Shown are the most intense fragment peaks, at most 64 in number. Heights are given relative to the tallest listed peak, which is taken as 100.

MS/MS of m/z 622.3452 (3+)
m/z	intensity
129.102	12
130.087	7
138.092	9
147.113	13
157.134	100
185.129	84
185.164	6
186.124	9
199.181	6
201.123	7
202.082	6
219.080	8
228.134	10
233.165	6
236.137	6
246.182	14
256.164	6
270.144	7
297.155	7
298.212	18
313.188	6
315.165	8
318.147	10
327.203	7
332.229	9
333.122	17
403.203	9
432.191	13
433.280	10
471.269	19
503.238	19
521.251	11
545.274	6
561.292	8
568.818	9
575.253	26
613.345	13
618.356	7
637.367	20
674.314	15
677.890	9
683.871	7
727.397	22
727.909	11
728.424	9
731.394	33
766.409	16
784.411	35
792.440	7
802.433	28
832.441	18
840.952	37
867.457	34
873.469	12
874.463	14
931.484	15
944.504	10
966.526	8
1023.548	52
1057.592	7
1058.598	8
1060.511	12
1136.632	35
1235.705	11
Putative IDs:
1) ALLNSMVIGVTEGFTK[+57.0215]K (confidence 90%)
Calculated mass: 1864.0128 Da
Precursor mass error: +0.5 ppm
Backbone bonds with an ion: 14 of 16
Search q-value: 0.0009
Measured neutral mass: 1864.014 Da
Order taken from the database: A1-L2, G13-F14
Fragment assignments:
129.102	12	y1-18
130.087	7	y1-17
138.092	9	none
147.113	13	y1
157.134	100	a2
185.129	84	b2
185.164	6	none
186.124	9	none
199.181	6	none
201.123	7	internal VT
202.082	6	internal NS
219.080	8	internal SM
228.134	10	internal LN
233.165	6	none
236.137	6	none
246.182	14	none
256.164	6	none
270.144	7	none
297.155	7	internal LNS-18
298.212	18	b3
313.188	6	none
315.165	8	internal LNS
318.147	10	internal SMV
327.203	7	none
332.229	9	y2
333.122	17	internal NSM
403.203	9	none
432.191	13	internal NSMV
433.280	10	y3
471.269	19	none
503.238	19	none
521.251	11	none
545.274	6	none
561.292	8	none
568.818	9	y10^2
575.253	26	none
613.345	13	none
618.356	7	y11^2
637.367	20	y5
674.314	15	none
677.890	9	none
683.871	7	y12^2
727.397	22	y13^2
727.909	11	none
728.424	9	none
731.394	33	none
766.409	16	y6
784.411	35	y14^2
792.440	7	none
802.433	28	none
832.441	18	y15-17^2
840.952	37	y15^2
867.457	34	y7
873.469	12	none
874.463	14	none
931.484	15	none
944.504	10	none
966.526	8	y8
1023.548	52	y9
1057.592	7	none
1058.598	8	none
1060.511	12	none
1136.632	35	y10
1235.705	11	y11

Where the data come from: The sample: method: data-dependent acquisition. Protein cleavage by trypsin. The spectra were recorded with HCD fragmentation.